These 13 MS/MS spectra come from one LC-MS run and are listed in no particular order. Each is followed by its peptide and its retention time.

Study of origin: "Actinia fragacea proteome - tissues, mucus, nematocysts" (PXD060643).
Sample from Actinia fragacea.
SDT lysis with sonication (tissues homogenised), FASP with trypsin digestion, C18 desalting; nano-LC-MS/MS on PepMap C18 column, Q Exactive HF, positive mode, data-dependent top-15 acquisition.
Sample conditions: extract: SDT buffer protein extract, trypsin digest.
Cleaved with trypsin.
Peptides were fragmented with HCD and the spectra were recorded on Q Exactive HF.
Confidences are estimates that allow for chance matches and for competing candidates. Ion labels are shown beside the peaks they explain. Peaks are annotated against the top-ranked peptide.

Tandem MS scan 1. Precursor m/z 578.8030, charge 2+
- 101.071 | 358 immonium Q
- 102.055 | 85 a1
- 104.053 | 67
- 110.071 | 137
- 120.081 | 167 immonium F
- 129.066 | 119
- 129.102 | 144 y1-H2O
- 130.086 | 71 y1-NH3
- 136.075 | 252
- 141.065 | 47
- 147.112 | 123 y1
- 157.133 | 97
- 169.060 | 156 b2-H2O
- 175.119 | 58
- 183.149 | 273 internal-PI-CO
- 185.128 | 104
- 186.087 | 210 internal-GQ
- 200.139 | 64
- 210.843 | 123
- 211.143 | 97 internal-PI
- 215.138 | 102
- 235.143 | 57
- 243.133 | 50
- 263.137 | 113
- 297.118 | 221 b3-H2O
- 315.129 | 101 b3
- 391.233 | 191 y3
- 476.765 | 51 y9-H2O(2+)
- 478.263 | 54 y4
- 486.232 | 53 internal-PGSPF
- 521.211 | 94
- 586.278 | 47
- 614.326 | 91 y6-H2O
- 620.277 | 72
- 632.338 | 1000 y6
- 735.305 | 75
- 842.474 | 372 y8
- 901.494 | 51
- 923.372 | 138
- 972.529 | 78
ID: EGQPIPGSPFK, confident
Recorded at 37.7 min

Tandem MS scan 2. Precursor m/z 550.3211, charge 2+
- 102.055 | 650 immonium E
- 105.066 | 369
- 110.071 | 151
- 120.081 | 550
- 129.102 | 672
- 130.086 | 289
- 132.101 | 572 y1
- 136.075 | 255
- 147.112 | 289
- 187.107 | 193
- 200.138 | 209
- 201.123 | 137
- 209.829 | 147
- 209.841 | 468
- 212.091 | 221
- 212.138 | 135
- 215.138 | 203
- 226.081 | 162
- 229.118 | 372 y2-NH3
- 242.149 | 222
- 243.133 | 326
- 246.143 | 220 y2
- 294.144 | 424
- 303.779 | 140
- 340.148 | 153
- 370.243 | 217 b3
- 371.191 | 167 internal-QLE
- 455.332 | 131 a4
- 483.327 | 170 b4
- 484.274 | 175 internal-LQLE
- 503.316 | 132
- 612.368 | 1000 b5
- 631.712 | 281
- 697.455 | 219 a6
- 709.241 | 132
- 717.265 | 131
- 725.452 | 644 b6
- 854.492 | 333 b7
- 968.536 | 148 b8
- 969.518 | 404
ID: KLQLEIENL, confident
Recorded at 54.2 min

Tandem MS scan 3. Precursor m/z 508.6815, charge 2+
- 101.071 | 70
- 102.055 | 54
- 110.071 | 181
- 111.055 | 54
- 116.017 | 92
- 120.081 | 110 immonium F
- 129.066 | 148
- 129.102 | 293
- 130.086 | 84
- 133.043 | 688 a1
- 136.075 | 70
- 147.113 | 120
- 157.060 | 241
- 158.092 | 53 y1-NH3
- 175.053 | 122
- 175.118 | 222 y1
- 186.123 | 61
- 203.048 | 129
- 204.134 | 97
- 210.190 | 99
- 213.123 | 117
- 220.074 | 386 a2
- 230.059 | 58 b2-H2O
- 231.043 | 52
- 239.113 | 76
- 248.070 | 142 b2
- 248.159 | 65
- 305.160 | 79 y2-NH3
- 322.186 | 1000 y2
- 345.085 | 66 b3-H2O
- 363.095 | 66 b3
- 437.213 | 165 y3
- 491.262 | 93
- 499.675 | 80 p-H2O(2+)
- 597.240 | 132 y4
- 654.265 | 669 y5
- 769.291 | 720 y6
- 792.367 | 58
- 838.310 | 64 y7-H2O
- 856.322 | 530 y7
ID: C[+57.0215]SDGC[+57.0215]DFR, confident
Recorded at 13.7 min

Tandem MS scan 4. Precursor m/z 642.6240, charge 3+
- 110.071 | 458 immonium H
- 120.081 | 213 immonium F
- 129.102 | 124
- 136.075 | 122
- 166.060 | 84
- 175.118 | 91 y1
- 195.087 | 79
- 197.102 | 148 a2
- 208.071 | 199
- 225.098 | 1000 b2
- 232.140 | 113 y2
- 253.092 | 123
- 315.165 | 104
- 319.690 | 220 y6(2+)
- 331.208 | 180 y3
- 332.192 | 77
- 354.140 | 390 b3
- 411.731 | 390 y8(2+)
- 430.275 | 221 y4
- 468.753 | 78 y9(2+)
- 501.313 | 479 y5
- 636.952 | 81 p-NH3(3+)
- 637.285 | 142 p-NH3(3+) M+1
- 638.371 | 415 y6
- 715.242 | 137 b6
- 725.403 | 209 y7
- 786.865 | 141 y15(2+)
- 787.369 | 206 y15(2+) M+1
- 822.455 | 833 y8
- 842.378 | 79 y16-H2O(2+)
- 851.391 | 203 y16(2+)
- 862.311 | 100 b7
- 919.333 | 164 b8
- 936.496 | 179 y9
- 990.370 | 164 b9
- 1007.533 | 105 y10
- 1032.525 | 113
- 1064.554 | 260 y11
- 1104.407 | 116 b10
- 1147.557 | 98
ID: SHESC[+57.0215]NFGANPSHAVVGR, confident
Recorded at 19.3 min

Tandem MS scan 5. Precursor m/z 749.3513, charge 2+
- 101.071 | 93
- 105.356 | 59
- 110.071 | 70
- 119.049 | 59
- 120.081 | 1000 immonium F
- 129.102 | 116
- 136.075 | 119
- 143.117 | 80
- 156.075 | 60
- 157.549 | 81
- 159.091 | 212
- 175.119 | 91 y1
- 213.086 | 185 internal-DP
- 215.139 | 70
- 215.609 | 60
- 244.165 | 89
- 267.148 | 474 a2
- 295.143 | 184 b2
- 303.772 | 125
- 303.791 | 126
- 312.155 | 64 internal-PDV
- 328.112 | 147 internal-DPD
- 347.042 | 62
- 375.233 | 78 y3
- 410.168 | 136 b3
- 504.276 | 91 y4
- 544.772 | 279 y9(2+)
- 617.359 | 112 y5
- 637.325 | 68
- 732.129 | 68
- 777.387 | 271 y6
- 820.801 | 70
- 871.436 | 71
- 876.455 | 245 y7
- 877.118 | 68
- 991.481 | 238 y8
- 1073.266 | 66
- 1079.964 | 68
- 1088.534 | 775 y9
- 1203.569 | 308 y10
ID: FFDPDVC[+57.0215]IETVR, confident
Recorded at 57.2 min

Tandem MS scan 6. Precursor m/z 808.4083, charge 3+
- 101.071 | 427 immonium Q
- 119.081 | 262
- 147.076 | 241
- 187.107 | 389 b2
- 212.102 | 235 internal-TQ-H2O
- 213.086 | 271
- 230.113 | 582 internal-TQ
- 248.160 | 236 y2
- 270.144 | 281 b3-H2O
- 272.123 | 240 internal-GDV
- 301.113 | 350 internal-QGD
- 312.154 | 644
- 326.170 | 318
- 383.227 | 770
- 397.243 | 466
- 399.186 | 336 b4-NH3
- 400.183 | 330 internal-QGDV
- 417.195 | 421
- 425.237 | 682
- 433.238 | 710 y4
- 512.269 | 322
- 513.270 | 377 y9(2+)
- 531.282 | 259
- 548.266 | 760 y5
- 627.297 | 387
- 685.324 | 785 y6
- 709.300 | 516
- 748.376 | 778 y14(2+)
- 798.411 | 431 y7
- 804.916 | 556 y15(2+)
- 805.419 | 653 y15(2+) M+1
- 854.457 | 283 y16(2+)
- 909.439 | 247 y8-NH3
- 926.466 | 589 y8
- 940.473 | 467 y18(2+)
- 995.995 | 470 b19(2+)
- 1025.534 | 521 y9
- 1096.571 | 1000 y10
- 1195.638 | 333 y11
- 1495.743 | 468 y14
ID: VSTQQGDVLGNEVAVQLHN[+0.9840]GQTK, confident
Recorded at 44.3 min

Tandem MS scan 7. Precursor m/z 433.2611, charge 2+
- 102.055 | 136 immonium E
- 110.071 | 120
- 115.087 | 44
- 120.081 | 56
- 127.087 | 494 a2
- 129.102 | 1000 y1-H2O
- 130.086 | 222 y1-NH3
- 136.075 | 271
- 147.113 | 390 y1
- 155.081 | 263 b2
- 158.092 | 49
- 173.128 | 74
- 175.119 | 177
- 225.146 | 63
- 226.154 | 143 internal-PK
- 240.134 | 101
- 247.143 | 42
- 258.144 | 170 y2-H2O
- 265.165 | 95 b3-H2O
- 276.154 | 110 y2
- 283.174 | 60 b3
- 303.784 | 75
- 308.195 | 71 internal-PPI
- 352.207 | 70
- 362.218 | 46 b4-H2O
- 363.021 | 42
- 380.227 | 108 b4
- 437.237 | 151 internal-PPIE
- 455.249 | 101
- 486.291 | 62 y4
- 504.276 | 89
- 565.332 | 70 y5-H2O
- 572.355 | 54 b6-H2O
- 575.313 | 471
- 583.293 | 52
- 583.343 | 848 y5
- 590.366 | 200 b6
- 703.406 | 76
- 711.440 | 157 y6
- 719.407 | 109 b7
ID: GPKPPIEK, confident
Recorded at 9.3 min

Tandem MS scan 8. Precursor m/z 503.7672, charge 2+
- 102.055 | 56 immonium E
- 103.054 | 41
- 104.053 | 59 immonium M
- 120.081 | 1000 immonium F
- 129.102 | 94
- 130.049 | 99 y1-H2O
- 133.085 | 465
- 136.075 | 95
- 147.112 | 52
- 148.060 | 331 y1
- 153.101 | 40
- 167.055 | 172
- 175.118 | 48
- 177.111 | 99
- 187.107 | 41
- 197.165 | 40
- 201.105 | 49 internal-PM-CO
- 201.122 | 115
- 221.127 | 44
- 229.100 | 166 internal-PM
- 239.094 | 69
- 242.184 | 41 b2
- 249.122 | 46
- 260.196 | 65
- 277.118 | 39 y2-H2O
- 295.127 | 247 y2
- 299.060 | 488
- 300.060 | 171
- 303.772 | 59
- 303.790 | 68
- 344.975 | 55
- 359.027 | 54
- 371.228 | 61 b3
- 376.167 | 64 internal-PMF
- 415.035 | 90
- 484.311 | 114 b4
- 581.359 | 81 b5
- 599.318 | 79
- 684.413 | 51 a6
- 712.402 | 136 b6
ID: KLEIPMFE, confident
Recorded at 60.5 min

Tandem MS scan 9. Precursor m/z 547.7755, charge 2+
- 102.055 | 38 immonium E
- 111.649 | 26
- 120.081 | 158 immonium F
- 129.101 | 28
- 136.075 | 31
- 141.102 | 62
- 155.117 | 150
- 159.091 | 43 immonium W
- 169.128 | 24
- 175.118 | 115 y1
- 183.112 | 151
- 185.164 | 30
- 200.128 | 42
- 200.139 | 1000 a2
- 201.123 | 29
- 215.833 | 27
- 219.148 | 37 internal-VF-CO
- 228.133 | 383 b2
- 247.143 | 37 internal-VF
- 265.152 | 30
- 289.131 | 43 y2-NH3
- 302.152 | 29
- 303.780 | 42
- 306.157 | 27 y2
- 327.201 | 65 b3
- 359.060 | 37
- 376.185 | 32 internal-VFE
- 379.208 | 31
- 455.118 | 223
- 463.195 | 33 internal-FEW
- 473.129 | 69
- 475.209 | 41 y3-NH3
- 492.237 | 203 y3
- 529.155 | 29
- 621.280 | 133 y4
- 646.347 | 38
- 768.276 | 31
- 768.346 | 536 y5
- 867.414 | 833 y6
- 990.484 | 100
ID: NIVFEWMR, confident
Recorded at 63.2 min

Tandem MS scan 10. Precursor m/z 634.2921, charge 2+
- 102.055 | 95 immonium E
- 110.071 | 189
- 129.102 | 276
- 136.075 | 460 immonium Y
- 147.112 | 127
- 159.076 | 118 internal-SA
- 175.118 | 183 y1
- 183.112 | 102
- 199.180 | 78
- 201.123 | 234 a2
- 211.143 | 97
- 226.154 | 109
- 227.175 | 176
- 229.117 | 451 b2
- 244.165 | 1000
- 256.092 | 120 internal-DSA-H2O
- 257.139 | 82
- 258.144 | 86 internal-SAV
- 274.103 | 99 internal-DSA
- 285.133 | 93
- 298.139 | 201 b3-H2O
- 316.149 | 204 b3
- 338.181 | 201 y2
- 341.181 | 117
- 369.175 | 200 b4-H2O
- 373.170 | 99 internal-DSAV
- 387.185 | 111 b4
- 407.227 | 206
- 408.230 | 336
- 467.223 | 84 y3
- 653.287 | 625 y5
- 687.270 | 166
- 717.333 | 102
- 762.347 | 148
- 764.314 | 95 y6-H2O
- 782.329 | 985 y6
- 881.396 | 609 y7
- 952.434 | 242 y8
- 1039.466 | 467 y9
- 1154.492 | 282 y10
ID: LDSAVEGQ[+0.9840]EYR, confident
Recorded at 25.2 min

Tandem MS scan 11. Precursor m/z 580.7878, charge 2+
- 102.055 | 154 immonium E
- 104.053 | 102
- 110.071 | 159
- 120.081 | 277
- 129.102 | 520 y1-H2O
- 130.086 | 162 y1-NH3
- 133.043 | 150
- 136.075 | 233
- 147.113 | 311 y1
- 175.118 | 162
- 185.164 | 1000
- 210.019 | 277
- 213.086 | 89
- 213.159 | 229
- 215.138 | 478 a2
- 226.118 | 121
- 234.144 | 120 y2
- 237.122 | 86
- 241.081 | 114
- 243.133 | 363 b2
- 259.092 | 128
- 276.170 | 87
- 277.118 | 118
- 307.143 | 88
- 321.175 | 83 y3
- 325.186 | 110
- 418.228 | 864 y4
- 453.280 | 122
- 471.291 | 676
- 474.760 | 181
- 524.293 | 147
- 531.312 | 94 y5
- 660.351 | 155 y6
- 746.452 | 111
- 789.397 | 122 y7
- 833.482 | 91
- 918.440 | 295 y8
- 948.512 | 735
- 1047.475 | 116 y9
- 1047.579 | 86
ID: IEEEELPSSK, confident
Recorded at 22.3 min

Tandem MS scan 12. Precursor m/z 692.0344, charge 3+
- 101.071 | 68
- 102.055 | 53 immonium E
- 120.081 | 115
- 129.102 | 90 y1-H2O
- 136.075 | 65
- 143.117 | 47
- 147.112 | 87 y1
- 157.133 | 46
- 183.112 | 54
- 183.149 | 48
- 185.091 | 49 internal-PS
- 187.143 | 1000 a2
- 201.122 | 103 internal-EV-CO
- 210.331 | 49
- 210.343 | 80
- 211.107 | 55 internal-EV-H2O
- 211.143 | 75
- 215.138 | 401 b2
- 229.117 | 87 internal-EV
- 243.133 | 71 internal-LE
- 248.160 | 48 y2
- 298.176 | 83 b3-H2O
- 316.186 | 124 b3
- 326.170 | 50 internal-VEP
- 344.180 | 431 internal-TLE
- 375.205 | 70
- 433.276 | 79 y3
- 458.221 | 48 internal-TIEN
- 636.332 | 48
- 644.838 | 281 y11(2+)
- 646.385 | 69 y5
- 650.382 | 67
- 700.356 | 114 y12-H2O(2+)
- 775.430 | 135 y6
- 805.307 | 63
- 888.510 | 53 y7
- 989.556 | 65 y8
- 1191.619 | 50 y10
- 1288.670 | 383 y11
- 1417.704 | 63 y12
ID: TITLEVEPSDTIENVK[+57.0215]TK, probable
Recorded at 45.3 min

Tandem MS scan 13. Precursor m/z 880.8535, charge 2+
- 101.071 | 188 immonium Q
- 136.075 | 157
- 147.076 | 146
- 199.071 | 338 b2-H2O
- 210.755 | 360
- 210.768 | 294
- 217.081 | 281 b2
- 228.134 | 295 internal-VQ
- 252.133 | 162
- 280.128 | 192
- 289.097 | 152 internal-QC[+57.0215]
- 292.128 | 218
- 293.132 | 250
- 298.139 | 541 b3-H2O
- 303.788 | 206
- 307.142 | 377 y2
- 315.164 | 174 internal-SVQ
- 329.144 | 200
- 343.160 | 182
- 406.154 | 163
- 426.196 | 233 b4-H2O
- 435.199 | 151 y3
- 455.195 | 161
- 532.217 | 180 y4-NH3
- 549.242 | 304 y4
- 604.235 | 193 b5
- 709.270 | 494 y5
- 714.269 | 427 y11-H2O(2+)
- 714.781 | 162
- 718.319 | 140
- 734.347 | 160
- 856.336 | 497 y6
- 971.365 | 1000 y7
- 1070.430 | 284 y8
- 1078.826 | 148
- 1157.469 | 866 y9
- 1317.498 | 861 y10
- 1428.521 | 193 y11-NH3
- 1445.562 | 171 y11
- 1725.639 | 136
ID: ESVQC[+57.0215]SVDFC[+57.0215]NQC[+57.0215]K, confident
Recorded at 31.6 min